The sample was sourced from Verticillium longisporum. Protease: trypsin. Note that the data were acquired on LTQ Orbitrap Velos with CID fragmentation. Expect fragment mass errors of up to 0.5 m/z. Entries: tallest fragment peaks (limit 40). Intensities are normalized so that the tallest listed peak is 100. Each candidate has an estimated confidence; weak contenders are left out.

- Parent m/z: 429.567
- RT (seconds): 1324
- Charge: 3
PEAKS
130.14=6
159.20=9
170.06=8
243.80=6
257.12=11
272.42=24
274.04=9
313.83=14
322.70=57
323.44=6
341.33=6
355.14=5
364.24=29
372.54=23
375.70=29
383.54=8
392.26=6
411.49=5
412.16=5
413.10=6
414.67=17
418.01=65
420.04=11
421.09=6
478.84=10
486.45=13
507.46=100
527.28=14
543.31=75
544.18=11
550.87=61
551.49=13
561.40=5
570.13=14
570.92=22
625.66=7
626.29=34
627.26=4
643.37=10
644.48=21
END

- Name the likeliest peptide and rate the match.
  1. WSGVNVTGGGKPK (99%)

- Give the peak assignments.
  y1-NH3	130.14
Imm-W	159.20
y5 2+	243.80
y6 2+	272.42
b2	274.04
b8-H2O 2+	392.26
y10 2+	478.84
y5	486.45
y11 2+	507.46
b5-NH3	527.28
y6	543.31
y12 2+	550.87
b12 2+	570.92
b6	643.37
y7	644.48

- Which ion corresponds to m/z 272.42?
  m/z 272.42 is identified as y6 2+, representing the last 6 residues (GGGKPK), charge 2+.